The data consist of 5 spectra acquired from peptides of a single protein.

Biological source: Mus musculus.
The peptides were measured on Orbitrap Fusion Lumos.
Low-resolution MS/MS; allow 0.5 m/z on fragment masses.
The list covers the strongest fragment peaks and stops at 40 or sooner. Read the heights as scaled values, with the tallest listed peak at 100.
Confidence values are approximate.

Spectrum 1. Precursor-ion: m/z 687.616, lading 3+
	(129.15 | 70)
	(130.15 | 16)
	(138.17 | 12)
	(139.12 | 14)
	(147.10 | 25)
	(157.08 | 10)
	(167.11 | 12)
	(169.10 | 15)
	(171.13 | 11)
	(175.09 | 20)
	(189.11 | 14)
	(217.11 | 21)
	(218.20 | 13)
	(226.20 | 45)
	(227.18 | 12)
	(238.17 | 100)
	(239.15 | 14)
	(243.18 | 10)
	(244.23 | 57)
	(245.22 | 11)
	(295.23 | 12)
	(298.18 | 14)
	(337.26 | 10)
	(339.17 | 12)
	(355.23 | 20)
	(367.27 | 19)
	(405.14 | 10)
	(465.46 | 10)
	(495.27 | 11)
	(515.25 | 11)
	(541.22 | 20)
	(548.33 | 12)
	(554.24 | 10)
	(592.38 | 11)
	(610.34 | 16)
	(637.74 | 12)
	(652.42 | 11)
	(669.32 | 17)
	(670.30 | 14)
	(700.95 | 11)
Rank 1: S[Phospho]PAEPKS[Phospho]PAEAKS[Phospho]PAEPK - 99%
Marked peaks:
	(129.15 | 70) <y1-H2O>
	(130.15 | 16) <none>
	(138.17 | 12) <none>
	(139.12 | 14) <none>
	(147.10 | 25) <y1>
	(157.08 | 10) <none>
	(167.11 | 12) <b2-H3PO4>
	(169.10 | 15) <none>
	(171.13 | 11) <none>
	(175.09 | 20) <none>
	(189.11 | 14) <none>
	(217.11 | 21) <none>
	(218.20 | 13) <none>
	(226.20 | 45) <y2-H2O>
	(227.18 | 12) <none>
	(238.17 | 100) <b3-H3PO4>
	(239.15 | 14) <none>
	(243.18 | 10) <none>
	(244.23 | 57) <y2>
	(245.22 | 11) <none>
	(295.23 | 12) <none>
	(298.18 | 14) <none>
	(337.26 | 10) <none>
	(339.17 | 12) <none>
	(355.23 | 20) <none>
	(367.27 | 19) <none>
	(405.14 | 10) <none>
	(465.46 | 10) <none>
	(495.27 | 11) <none>
	(515.25 | 11) <none>
	(541.22 | 20) <y5>
	(548.33 | 12) <none>
	(554.24 | 10) <none>
	(592.38 | 11) <b6-H3PO4>
	(610.34 | 16) <y6-H3PO4>
	(637.74 | 12) <none>
	(652.42 | 11) <none>
	(669.32 | 17) <none>
	(670.30 | 14) <none>
	(700.95 | 11) <none>

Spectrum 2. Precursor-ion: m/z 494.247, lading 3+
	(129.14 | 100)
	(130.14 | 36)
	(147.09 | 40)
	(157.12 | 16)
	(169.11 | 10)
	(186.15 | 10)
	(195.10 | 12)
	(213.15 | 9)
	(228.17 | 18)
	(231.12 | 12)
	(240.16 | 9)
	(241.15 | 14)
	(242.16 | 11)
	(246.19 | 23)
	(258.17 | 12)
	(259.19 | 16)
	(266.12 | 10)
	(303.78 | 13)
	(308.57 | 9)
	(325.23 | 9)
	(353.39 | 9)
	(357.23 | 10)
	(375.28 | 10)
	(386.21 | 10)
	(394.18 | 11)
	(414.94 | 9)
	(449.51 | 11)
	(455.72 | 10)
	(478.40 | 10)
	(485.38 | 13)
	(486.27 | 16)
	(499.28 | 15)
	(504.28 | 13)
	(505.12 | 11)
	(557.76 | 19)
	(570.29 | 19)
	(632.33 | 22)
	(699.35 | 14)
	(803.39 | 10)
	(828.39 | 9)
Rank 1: EEVKS[Phospho]PVKEEVK - 99%
Marked peaks:
	(129.14 | 100) <y1-H2O>
	(130.14 | 36) <none>
	(147.09 | 40) <y1>
	(157.12 | 16) <none>
	(169.11 | 10) <none>
	(186.15 | 10) <none>
	(195.10 | 12) <none>
	(213.15 | 9) <none>
	(228.17 | 18) <y2-H2O>
	(231.12 | 12) <a2>
	(240.16 | 9) <none>
	(241.15 | 14) <b2-H2O>
	(242.16 | 11) <none>
	(246.19 | 23) <y2>
	(258.17 | 12) <none>
	(259.19 | 16) <b2>
	(266.12 | 10) <none>
	(303.78 | 13) <none>
	(308.57 | 9) <none>
	(325.23 | 9) <none>
	(353.39 | 9) <none>
	(357.23 | 10) <y3-H2O or y6-H2O 2+>
	(375.28 | 10) <y3>
	(386.21 | 10) <none>
	(394.18 | 11) <none>
	(414.94 | 9) <y7 2+>
	(449.51 | 11) <y8-H3PO4 2+>
	(455.72 | 10) <none>
	(478.40 | 10) <none>
	(485.38 | 13) <none>
	(486.27 | 16) <b4>
	(499.28 | 15) <none>
	(504.28 | 13) <y4>
	(505.12 | 11) <none>
	(557.76 | 19) <none>
	(570.29 | 19) <none>
	(632.33 | 22) <y5>
	(699.35 | 14) <none>
	(803.39 | 10) <none>
	(828.39 | 9) <y7>

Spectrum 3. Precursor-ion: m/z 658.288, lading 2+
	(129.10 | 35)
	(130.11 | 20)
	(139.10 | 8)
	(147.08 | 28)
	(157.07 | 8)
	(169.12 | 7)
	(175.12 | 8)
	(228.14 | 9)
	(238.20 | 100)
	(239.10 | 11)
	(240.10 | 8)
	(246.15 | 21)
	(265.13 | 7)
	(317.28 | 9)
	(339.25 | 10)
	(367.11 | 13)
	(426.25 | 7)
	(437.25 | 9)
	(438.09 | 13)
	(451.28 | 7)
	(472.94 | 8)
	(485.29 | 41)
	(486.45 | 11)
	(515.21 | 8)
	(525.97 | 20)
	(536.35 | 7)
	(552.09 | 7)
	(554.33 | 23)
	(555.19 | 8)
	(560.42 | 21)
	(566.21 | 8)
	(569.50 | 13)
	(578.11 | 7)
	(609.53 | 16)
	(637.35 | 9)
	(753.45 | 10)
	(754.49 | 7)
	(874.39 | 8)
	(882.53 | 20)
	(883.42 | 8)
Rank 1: S[Phospho]PAEAKS[Phospho]PAAVK - 99%
Marked peaks:
	(129.10 | 35) <y1-H2O>
	(130.11 | 20) <none>
	(139.10 | 8) <none>
	(147.08 | 28) <y1>
	(157.07 | 8) <none>
	(169.12 | 7) <none>
	(175.12 | 8) <none>
	(228.14 | 9) <y2-H2O>
	(238.20 | 100) <b3-H3PO4>
	(239.10 | 11) <none>
	(240.10 | 8) <none>
	(246.15 | 21) <y2>
	(265.13 | 7) <b2>
	(317.28 | 9) <y3>
	(339.25 | 10) <none>
	(367.11 | 13) <b4-H3PO4>
	(426.25 | 7) <y8 2+>
	(437.25 | 9) <a4>
	(438.09 | 13) <b5-H3PO4>
	(451.28 | 7) <b9-H3PO4 2+>
	(472.94 | 8) <none>
	(485.29 | 41) <y5>
	(486.45 | 11) <y5 isotope>
	(515.21 | 8) <none>
	(525.97 | 20) <none>
	(536.35 | 7) <none>
	(552.09 | 7) <none>
	(554.33 | 23) <y6-H3PO4>
	(555.19 | 8) <y6-H3PO4 isotope>
	(560.42 | 21) <none>
	(566.21 | 8) <b6-H3PO4>
	(569.50 | 13) <none>
	(578.11 | 7) <none>
	(609.53 | 16) <parent-H3PO4 2+>
	(637.35 | 9) <none>
	(753.45 | 10) <y8-H3PO4>
	(754.49 | 7) <none>
	(874.39 | 8) <none>
	(882.53 | 20) <y9-H3PO4>
	(883.42 | 8) <y9-H3PO4 isotope>

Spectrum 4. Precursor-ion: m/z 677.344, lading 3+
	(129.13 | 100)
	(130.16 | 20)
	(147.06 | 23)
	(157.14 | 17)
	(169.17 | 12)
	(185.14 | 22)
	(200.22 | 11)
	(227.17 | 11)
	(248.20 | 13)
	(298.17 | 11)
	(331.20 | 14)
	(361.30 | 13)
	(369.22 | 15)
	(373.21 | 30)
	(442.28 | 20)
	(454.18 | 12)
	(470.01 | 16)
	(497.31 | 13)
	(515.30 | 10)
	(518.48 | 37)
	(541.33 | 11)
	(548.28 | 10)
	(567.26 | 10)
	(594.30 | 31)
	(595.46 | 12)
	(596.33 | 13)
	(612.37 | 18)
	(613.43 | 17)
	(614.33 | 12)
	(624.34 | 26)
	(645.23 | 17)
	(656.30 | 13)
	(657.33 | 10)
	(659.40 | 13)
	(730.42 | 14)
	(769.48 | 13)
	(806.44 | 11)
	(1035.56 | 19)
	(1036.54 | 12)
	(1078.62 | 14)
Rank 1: SPVKEDIKPPAEAKS[Phospho]PEK - 99%
Marked peaks:
	(129.13 | 100) <y1-H2O>
	(130.16 | 20) <none>
	(147.06 | 23) <y1>
	(157.14 | 17) <a2>
	(169.17 | 12) <none>
	(185.14 | 22) <b2>
	(200.22 | 11) <none>
	(227.17 | 11) <none>
	(248.20 | 13) <none>
	(298.17 | 11) <none>
	(331.20 | 14) <none>
	(361.30 | 13) <none>
	(369.22 | 15) <none>
	(373.21 | 30) <y3>
	(442.28 | 20) <y4-H3PO4>
	(454.18 | 12) <none>
	(470.01 | 16) <none>
	(497.31 | 13) <none>
	(515.30 | 10) <none>
	(518.48 | 37) <y10-H3PO4 2+ or y9 2+>
	(541.33 | 11) <b5>
	(548.28 | 10) <none>
	(567.26 | 10) <y10 2+>
	(594.30 | 31) <none>
	(595.46 | 12) <none>
	(596.33 | 13) <none>
	(612.37 | 18) <none>
	(613.43 | 17) <none>
	(614.33 | 12) <none>
	(624.34 | 26) <none>
	(645.23 | 17) <none>
	(656.30 | 13) <b6>
	(657.33 | 10) <none>
	(659.40 | 13) <none>
	(730.42 | 14) <none>
	(769.48 | 13) <b7>
	(806.44 | 11) <none>
	(1035.56 | 19) <y10-H3PO4>
	(1036.54 | 12) <none>
	(1078.62 | 14) <none>

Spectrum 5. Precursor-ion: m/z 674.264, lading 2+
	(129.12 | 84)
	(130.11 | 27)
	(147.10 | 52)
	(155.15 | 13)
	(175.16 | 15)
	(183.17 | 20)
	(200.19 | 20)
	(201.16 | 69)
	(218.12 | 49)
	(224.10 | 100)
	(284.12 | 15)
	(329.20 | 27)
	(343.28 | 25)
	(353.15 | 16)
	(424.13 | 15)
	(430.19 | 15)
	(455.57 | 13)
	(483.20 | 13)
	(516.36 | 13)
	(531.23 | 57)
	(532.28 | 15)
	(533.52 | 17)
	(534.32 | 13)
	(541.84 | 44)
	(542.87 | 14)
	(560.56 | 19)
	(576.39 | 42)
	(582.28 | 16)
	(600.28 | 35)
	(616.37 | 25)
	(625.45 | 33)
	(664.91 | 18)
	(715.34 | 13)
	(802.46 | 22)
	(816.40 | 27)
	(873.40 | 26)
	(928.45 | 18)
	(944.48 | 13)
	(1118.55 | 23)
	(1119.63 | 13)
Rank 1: S[Phospho]PGEAKS[Phospho]PSEAK - 99%
Marked peaks:
	(129.12 | 84) <y1-H2O>
	(130.11 | 27) <none>
	(147.10 | 52) <y1>
	(155.15 | 13) <none>
	(175.16 | 15) <none>
	(183.17 | 20) <none>
	(200.19 | 20) <y2-H2O>
	(201.16 | 69) <none>
	(218.12 | 49) <y2>
	(224.10 | 100) <b3-H3PO4>
	(284.12 | 15) <none>
	(329.20 | 27) <y3-H2O>
	(343.28 | 25) <none>
	(353.15 | 16) <b4-H3PO4>
	(424.13 | 15) <b5-H3PO4>
	(430.19 | 15) <none>
	(455.57 | 13) <none>
	(483.20 | 13) <none>
	(516.36 | 13) <none>
	(531.23 | 57) <y5>
	(532.28 | 15) <y5 isotope>
	(533.52 | 17) <none>
	(534.32 | 13) <none>
	(541.84 | 44) <y11-H3PO4 2+>
	(542.87 | 14) <none>
	(560.56 | 19) <none>
	(576.39 | 42) <none>
	(582.28 | 16) <none>
	(600.28 | 35) <y6-H3PO4>
	(616.37 | 25) <none>
	(625.45 | 33) <parent-H3PO4 2+>
	(664.91 | 18) <none>
	(715.34 | 13) <none>
	(802.46 | 22) <none>
	(816.40 | 27) <b8-H3PO4>
	(873.40 | 26) <none>
	(928.45 | 18) <y9-H3PO4>
	(944.48 | 13) <none>
	(1118.55 | 23) <none>
	(1119.63 | 13) <none>

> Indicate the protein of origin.
Neurofilament heavy polypeptide (Nefh, P19246).

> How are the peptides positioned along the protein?
SPAEPKSPAEAKSPAEPK (565-582), SPGEAKSPSEAK (589-600), SPAEAKSPAAVK (727-738), SPVKEDIKPPAEAKSPEK (795-812), EEVKSPVKEEVK (884-895).

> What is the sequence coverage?
7% of the sequence (72 out of 1090 residues).